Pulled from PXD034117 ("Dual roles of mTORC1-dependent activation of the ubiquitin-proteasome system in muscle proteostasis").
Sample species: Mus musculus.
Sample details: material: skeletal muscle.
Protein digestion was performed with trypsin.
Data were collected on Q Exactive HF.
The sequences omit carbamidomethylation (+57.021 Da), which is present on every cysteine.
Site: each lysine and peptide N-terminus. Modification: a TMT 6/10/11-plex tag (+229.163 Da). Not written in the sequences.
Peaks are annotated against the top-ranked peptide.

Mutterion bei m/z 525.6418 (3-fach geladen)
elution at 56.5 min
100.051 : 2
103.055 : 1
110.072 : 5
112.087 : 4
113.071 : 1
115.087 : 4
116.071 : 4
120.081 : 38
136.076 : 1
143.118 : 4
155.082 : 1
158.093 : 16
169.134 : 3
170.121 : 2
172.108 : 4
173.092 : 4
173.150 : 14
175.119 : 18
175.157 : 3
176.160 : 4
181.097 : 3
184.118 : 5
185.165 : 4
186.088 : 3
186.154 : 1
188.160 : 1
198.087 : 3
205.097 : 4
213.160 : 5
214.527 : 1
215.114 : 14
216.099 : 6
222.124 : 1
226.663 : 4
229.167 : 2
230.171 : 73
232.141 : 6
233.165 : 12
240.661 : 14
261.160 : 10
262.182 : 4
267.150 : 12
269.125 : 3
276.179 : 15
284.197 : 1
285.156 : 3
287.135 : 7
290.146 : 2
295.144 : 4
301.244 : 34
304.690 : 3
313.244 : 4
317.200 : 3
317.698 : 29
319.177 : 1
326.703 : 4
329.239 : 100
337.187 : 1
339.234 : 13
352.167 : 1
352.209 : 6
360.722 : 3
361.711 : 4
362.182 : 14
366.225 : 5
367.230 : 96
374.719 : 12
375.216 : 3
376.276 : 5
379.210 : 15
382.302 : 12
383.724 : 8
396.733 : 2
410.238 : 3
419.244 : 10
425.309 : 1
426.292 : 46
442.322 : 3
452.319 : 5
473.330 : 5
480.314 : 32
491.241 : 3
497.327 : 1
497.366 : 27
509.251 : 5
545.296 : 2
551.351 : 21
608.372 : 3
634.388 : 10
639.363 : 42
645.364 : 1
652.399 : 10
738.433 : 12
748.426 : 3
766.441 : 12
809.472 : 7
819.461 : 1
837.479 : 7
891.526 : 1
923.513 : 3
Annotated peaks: 110.072 H immonium, 112.087 R-NH3 immonium, 120.081 F immonium, 155.082 internal AT-H2O, 158.093 y1-NH3+, 173.092 internal AT, 175.119 y1+, 184.118 b1++, 185.165 internal VL-CO, 186.088 internal NA, 198.087 internal TN-H2O, 205.097 internal FG, 213.160 internal VL, 215.114 y2-NH3+, 216.099 internal TN, 230.171 intact tag, 232.141 y2+, 233.165 internal LF-CO, 240.661 b2++, 261.160 internal LF, 267.150 internal FF-CO, 269.125 internal ATN-H2O, 276.179 b3++, 284.197 internal AVL, 285.156 internal NAV, 287.135 internal ATN, 295.144 internal FF, 317.698 b4-H2O++, 326.703 b4++, 339.234 a1+, 352.167 internal FFG, 362.182 y3-NH3+, 367.230 b1+, 374.719 b5-H2O++, 375.216 b5-NH3++, 379.210 y3+, 383.724 b5++, 410.238 b6-H2O++, 419.244 b6++, 452.319 a2+, 480.314 b2+, 509.251 y4-NH3+, 551.351 b3+, 634.388 b4-H2O+, 639.363 y5+, 652.399 b4+, 738.433 y6+, 748.426 b5-H2O+, 766.441 b5+, 809.472 y7+, 837.479 b6+, 923.513 y8+
Call: HIATNAVLFFGR (prob. 99%)
Chemical formula: C71[13C]4H116N19[15N]O17; Share of listed intensity explained: 66%; Bonds covered: 10 of 11; From protein: Ovalbumin (SERPINB14, P01012); Location: 371-382; Species: Gallus gallus